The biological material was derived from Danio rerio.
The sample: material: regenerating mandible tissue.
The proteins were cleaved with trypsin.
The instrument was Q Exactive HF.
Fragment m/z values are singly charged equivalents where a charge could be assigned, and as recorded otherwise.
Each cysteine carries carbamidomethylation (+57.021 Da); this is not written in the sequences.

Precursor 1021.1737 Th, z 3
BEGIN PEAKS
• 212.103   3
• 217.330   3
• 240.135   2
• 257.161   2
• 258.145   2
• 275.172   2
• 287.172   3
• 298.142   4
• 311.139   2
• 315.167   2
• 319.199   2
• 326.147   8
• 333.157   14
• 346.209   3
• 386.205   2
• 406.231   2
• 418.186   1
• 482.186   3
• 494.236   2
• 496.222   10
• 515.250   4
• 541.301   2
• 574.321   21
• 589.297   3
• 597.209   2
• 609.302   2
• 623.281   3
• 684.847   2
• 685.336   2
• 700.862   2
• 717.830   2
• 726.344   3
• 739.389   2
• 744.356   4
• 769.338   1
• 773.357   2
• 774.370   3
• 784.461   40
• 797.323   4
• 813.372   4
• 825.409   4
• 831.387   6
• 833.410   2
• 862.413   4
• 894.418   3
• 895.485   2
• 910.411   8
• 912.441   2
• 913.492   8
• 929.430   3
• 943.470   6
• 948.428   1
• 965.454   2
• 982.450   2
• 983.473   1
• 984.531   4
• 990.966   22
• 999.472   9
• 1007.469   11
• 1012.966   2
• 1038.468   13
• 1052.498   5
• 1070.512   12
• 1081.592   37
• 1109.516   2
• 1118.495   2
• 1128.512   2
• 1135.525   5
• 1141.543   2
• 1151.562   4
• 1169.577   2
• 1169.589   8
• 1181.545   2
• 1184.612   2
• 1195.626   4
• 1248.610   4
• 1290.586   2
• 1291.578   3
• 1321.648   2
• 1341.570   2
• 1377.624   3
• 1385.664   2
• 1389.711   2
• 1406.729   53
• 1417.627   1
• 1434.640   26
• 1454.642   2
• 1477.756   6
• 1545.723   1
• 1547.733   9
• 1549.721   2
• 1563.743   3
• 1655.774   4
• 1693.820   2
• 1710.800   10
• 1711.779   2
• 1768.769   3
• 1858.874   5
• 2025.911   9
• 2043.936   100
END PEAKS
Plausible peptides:
1) ASGVAETQSPAAVQASEAPNNPAEPLPASTAK: firm, 98%
Mods: none | Calculated monoisotopic mass: 3060.5000 Da | Share of listed intensity explained: 43% | Cleavages seen: 19 of 31 | From protein: Uncharacterized protein isoform X1 (LOC100001114, A0AC58ISR3) | Protein positions: 146-177
Assignments: 212.103 [int(PN)], 240.135 [int(PAA)], 287.172 [a4], 298.142 [int(EAP)], 315.167 [b4], 319.199 [y3], 326.147 [int(PNN)], 386.205 [b5], 406.231 [y4], 494.236 [int(PNNPA)], 515.250 [b6], 541.301 [y11²⁺], 574.321 [y6], 623.281 [int(PNNPAE)], 726.344 [b8-H2O], 739.389 [y15²⁺], 744.356 [b8], 784.461 [y8], 813.372 [b9-H2O], 831.387 [b9], 895.485 [y9-H2O], 913.492 [y9], 982.450 [b11-NH3], 984.531 [y10], 999.472 [b11], 1052.498 [b12-H2O], 1070.512 [b12], 1081.592 [y11], 1151.562 [b13-H2O], 1169.577 [b13], 1195.626 [y12], 1389.711 [y14-NH3], 1406.729 [y14], 1477.756 [y15], 1655.774 [b18], 1693.820 [y17]